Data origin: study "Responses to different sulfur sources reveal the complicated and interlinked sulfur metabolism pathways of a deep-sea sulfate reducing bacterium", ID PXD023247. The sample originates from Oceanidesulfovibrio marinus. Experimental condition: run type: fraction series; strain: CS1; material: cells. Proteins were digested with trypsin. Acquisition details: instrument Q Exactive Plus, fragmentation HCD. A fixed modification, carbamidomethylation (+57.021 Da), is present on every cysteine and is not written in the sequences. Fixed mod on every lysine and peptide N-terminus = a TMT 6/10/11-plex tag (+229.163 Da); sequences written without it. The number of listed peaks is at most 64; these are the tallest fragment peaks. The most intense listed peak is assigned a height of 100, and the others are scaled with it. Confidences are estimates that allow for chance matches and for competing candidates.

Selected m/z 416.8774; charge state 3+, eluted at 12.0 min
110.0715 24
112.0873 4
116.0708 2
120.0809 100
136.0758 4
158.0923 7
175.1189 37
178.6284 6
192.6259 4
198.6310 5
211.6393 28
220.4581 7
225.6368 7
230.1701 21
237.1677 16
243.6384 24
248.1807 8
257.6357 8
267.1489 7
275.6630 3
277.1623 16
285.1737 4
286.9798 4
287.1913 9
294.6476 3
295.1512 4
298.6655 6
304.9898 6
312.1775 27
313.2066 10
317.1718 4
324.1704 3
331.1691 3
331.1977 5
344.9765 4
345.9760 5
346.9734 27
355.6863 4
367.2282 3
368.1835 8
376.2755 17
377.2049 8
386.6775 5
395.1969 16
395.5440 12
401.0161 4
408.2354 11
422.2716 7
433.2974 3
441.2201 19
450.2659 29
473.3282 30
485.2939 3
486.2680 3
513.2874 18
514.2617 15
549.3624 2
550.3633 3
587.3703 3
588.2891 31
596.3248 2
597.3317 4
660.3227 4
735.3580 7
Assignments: {"175.1189": "y1 +R", "312.1775": "y2 +H", "441.2201": "y3 +E", "588.2891": "y4 +F", "294.6476": "y4²⁺", "735.3580": "y5 +F", "368.1835": "y5²⁺", "377.2049": "b1 +M[Oxidation]", "514.2617": "b2 +H", "257.6357": "b2²⁺", "331.1691": "b3²⁺ +F", "158.0923": "y1-NH3", "295.1512": "y2-NH3", "450.2659": "b2-CH4SO", "597.3317": "b3-CH4SO", "486.2680": "a2", "395.5440": "parent-CH4SO³⁺", "110.0715": "immonium H", "112.0873": "immonium R-NH3", "120.0809": "immonium F", "230.1701": "intact tag"}
Top hit: M[Oxidation]HFFEHR [99%]
Explained intensity: 51%
Bonds covered: 6 of 6
Source protein: Diaminopimelate decarboxylase (lysA, A0ABX6NBZ9)
Protein positions: 1-7
Species: Oceanidesulfovibrio marinus
Observed mass: 1247.610 Da
Order not shown by the fragments: none